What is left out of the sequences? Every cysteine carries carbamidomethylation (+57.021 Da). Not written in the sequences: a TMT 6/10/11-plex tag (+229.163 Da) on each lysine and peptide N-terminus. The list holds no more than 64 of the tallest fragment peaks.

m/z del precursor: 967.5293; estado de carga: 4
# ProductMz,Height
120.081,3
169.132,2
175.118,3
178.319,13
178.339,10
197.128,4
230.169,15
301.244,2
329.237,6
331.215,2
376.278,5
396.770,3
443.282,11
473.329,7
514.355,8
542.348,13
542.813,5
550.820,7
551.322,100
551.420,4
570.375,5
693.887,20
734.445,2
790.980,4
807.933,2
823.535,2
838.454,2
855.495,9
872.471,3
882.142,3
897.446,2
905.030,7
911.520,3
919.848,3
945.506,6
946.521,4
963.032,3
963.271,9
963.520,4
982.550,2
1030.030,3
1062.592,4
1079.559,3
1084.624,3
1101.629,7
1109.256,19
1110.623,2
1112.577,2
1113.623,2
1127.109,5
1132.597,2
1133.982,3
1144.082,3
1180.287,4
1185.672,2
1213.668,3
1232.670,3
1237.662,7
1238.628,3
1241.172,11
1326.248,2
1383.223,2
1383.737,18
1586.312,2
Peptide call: VNVPGSQAQLKEVWEELDGLDPNRFNPK
How sure: 0.99
Lower-ranked matches: none in contention
Modifications: only the fixed ones; Molecular formula: C165[13C]12H279N42[15N]3O51; Calculated monoisotopic mass: 3866.0935 Da; From protein: Nucleobindin-1 (NUCB1, Q02818); Position in protein: 219-246; Organism: Homo sapiens
Fragment ions: F immonium (120.081); int(VP-CO) (169.132); int(VP) (197.128); tag ion (230.169); a1 (301.244); b1 (329.237); y1 (376.278); b2 (443.282); y2 (473.329); a3 (514.355); b3 (542.348); y7-NH3 2+ (542.813); y7 2+ (551.322); y10 2+ (693.887); y4 (734.445); b11 2+ (790.980); y12 2+ (807.933); b12 2+ (855.495); y13 2+ (872.471); y18 3+ (882.142); b13 2+ (905.030); b7 (911.520); y19 3+ (919.848); precursor-H2O 4+ (963.032); precursor-NH3 4+ (963.271); precursor-NH3 4+ iso1 (963.520); b8 (982.550); y15 2+ (1030.030); b15 2+ (1062.592); y16 2+ (1079.559); y7-NH3 (1084.624); y7 (1101.629); y25 3+ (1109.256); b9 (1110.623); b16 2+ (1127.109); y17 2+ (1144.082); y27 3+ (1180.287); b18-NH3 2+ (1232.670); b18 2+ (1241.172); b20 2+ (1326.248); b21 2+ (1383.737)

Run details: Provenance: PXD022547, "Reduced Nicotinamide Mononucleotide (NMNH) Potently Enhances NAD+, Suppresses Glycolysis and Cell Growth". The sample comes from Homo sapiens. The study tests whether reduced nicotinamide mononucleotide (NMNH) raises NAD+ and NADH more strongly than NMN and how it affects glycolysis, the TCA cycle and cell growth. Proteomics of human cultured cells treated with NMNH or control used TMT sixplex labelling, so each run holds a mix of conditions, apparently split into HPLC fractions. Conditions of this sample: material: cultured cells. Protease used: trypsin. Mass spectrometer Orbitrap Fusion Lumos, fragmentation HCD.